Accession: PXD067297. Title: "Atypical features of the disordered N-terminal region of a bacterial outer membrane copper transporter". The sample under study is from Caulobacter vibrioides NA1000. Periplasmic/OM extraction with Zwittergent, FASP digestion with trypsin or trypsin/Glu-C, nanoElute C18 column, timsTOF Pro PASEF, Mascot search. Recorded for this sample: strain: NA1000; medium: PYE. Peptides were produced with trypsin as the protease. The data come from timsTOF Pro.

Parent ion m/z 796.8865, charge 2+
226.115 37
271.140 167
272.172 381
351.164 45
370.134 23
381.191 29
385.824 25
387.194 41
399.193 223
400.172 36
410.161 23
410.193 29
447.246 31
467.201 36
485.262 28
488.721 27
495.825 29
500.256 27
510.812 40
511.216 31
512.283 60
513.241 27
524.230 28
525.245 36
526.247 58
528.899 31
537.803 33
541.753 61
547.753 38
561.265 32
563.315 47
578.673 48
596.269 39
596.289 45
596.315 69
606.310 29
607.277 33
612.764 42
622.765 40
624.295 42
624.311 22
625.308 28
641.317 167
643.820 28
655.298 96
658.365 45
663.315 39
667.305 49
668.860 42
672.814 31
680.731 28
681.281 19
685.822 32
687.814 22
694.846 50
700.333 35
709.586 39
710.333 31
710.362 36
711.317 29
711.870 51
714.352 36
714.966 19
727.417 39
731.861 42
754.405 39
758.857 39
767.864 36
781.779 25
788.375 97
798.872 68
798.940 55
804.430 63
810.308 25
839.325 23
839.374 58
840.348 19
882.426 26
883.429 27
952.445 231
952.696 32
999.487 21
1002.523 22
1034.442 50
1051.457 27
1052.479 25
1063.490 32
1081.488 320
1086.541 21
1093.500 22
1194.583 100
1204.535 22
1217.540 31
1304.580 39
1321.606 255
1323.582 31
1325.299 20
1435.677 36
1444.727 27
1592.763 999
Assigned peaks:
* 1592.763 = precursor
* 272.172 = y2
* 1081.488 = y9
* 1321.606 = b12
* 952.445 = y8
* 399.193 = b4
* 271.140 = b3
* 641.317 = b6
* 1194.583 = y10
* 788.375 = precursor-NH3(2+)
* 512.283 = b5
* 839.374 = y7
* 624.295 = b6-NH3
* 387.194 = y3
* 754.405 = b7
* 1304.580 = b12-NH3
* 1063.490 = y9-H2O
* 710.333 = y6
* 381.191 = b4-H2O
* 485.262 = internal LEIE
* 1052.479 = b10-NH3
Possible sequences:
  NGVQLEIEDAHDPR (prob. 99%)
Monoisotopic mass: 1591.7590 Da; Mass error: -0.4 ppm; Cleavages seen: 8 of 13; From protein: Single-stranded-DNA-specific exonuclease RecJ (recJ, A0A0H3C6L4); Protein's organism: Caulobacter vibrioides; Observed mass: 1591.758 Da; Residues whose order the peaks leave open: N1-V3, D9-H11, P13-R14